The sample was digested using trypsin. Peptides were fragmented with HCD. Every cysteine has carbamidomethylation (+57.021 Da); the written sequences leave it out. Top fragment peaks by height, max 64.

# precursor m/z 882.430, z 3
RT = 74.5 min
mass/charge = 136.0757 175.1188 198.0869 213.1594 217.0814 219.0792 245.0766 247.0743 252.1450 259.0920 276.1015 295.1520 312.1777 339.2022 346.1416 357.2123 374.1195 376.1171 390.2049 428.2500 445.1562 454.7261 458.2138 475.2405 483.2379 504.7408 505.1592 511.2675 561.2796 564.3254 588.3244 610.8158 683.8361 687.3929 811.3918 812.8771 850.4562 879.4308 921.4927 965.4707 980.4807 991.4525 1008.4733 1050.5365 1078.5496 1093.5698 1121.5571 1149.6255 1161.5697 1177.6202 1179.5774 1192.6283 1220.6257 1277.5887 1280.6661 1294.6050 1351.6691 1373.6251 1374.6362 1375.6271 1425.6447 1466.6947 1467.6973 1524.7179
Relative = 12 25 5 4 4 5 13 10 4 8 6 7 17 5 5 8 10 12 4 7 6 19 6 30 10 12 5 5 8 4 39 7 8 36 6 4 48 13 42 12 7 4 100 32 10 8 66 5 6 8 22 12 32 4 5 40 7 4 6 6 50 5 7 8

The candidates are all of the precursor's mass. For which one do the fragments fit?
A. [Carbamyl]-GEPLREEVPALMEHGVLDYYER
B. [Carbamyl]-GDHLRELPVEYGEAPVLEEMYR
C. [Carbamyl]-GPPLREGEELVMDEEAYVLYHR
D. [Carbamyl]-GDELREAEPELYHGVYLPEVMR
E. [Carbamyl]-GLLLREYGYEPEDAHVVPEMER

Chosen: C ([Carbamyl]-GPPLREGEELVMDEEAYVLYHR). Matched b and y ions: 5 for A, 1 for B, 23 for C, 1 for D and 1 for E.

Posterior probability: 99%
Fragment ions:
136.0757  immonium Y
175.1188  y1
198.0869  b2
213.1594  LV internal
217.0814  DE-28 internal
219.0792  MD-28 internal
245.0766  DE internal
247.0743  MD internal
259.0920  EE internal
295.1520  y2-17
312.1777  y2
346.1416  VMD internal
374.1195  DEE internal
376.1171  MDE internal
445.1562  EGEE internal
458.2138  y3-17
475.2405  y3
504.7408  b9^2
505.1592  MDEE internal
561.2796  b10^2
564.3254  b5
588.3244  y4
610.8158  b11^2
687.3929  y5
850.4562  y6
879.4308  b8
921.4927  y7
980.4807  a9
991.4525  b9-17
1008.4733  b9
1050.5365  y8
1093.5698  a10
1121.5571  b10
1161.5697  y9-18
1179.5774  y9
1192.6283  a11
1220.6257  b11
1277.5887  y10-17
1294.6050  y10
1351.6691  b12
1425.6447  y11
1466.6947  b13
1467.6973  b13 13C
1524.7179  y12